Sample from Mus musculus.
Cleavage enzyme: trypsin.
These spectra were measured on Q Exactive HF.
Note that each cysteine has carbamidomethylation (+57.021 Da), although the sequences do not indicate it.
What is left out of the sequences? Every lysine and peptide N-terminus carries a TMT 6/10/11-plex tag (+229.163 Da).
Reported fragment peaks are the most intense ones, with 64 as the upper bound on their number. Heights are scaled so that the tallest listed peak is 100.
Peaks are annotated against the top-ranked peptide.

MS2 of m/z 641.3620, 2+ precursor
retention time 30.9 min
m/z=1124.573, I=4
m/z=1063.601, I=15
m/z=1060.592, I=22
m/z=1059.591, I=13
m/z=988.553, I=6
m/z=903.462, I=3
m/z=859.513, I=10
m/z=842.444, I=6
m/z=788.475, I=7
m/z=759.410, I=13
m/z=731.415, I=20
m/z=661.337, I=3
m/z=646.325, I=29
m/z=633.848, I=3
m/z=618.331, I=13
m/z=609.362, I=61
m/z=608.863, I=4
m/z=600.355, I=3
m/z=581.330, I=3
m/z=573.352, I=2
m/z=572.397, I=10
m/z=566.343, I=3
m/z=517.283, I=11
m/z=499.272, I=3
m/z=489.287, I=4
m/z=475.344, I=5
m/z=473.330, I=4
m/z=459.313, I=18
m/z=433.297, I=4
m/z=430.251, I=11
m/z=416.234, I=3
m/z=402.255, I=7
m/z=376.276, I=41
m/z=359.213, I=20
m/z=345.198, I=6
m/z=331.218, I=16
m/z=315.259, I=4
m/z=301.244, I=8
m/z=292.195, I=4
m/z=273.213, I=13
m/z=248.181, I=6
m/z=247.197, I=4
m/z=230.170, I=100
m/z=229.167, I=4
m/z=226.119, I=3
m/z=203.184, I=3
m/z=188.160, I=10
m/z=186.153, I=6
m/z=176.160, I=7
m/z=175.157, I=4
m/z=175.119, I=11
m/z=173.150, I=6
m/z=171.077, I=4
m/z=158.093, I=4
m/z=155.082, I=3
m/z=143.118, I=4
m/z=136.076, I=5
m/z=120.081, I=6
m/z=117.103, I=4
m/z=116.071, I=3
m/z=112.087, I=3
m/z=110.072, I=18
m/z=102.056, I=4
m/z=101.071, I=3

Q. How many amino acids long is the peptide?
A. Length: 7 residues.

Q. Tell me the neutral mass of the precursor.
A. M = (m/z − 1.00728) × 2 = 1280.709 Da.

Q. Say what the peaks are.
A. y1+ +K at 376.276, b1+ +E at 359.213, b2+ +A at 430.251, b3+ +S at 517.283, b4+ +E at 646.325, b5+ +I at 759.410, y2-CH4SO+ at 459.313, y3-CH4SO+ at 572.397, y5-CH4SO+ at 788.475, y6-CH4SO+ at 859.513, b3-H2O+ at 499.272, b6-CH4SO+ at 842.444, a1+ at 331.218, a2+ at 402.255, a3+ at 489.287, a4+ at 618.331, a5+ at 731.415, precursor-CH4SO++ at 609.362, imm(E) at 102.056, intact tag at 230.170

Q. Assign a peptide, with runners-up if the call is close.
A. EASEIM[+15.9949]K
Probability: 98%

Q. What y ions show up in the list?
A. y1.

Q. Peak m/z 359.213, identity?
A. m/z 359.213: b1+, the first residue (E), charge 1+.